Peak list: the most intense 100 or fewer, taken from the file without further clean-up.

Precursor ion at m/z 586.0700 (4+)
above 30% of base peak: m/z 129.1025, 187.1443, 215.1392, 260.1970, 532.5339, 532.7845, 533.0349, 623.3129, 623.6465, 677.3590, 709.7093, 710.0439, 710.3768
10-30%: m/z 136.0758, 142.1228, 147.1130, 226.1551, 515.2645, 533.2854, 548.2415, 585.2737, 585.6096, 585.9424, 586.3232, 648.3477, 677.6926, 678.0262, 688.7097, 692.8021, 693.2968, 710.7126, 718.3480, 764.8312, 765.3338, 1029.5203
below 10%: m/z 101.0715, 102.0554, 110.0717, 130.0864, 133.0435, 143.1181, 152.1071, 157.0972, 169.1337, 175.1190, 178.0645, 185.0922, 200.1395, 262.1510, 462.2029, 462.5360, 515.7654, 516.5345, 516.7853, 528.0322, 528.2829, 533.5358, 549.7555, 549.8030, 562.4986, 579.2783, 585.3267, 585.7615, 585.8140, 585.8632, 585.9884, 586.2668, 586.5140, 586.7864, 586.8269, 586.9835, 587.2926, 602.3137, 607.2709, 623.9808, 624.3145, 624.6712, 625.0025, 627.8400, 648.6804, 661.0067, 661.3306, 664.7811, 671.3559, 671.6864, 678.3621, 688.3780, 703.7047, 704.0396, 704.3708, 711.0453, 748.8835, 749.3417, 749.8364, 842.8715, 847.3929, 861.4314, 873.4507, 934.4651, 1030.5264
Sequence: LTPSAGKAM[+15.9949]LTPKPAGGDEKDIK
Estimated probability: 90%
Close rivals: -
PTMs: oxidation on M9
Chemical formula: C101H173N27O34S
Calculated monoisotopic mass: 2340.2359 Da
Precursor mass error: +6.4 ppm
Explained intensity: 56%
Bond coverage: 10 of 22
Fragment matches:
  102.0554 immonium E
  129.1025 y1-18
  130.0864 y1-17
  147.1130 y1
  187.1443 a2
  215.1392 b2
  260.1970 y2
  515.2645 y10^2+
  515.7654 y10^2+ M+1
  532.5339 y21^4+
  532.7845 y21^4+ M+1
  533.0349 y21^4+ M+2
  533.2854 y21^4+ M+3
  624.6712 y18^3+
  625.0025 y18^3+ M+1
  627.8400 y12^2+
  648.3477 y19^3+
  648.6804 y19^3+ M+1
  677.3590 y20^3+
  677.6926 y20^3+ M+1
  678.0262 y20^3+ M+2
  678.3621 y20^3+ M+3
  709.7093 y21^3+
  710.0439 y21^3+ M+1
  710.3768 y21^3+ M+2
  710.7126 y21^3+ M+3
  861.4314 y8
  873.4507 b9
  1029.5203 y10
  1030.5264 y10 M+1

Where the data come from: The sample material stems from Homo sapiens. Sample details: strain: K562; material: nuclear fraction; extract: total protein; method: nanoLC-MS/MS Q Exactive Plus, data-dependent. Enzyme used for proteolysis: trypsin. Fragmented by HCD.